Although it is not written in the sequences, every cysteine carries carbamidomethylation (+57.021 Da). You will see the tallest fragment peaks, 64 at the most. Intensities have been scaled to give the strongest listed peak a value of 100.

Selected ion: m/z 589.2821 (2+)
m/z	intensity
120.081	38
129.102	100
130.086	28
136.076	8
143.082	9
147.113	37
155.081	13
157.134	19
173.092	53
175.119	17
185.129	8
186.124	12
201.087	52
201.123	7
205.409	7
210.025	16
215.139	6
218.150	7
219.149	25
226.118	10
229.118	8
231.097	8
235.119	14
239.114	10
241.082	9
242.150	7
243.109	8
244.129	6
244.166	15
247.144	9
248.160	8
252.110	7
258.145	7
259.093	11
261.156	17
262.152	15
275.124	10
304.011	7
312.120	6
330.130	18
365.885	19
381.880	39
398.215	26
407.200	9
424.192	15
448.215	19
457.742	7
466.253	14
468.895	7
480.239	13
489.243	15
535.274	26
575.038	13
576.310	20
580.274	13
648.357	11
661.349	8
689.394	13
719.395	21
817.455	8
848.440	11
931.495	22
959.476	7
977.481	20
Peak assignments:
y(1) 147.113
y(2) 261.156
y(3) 398.215
y(4) 535.274
y(5) 648.357
y(6) 719.395
y(7) 848.440
y(8) 977.481
y(8) 2+ 489.243
b(2) 201.087
b(3) 330.130
y(1)-H2O 129.102
y(1)-NH3 130.086
y(2)-NH3 244.129
y(8)-H2O 959.476
y(8)-H2O 2+ 480.239
b(3)-H2O 312.120
a(2) 173.092
prec-H2O 2+ 580.274
First choice: AEEEAIHHNK
Conf.: 99%
Calculated monoisotopic mass: 1176.5523 Da | Precursor error: -2.3 ppm | Bonds covered: 8 of 9 | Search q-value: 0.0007 | Taxon: Homo sapiens | Peptide ends: one end was not made by the enzyme | Stretches of unproven order: A1-E2

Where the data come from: The sample was taken from Homo sapiens. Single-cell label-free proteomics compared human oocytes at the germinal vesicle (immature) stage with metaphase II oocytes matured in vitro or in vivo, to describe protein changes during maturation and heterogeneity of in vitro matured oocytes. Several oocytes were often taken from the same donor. Single oocytes lysed in RapiGest, reduced with DTT, alkylated with iodoacetamide, digested with trypsin, desalted on StageTips; label-free LC-MS/MS on a Q Exactive HF. The sample: material: oocyte (single cell); time: metaphase II; treatment: in vitro maturation. The digest was prepared with trypsin. Run on Q Exactive HF, fragmented with HCD.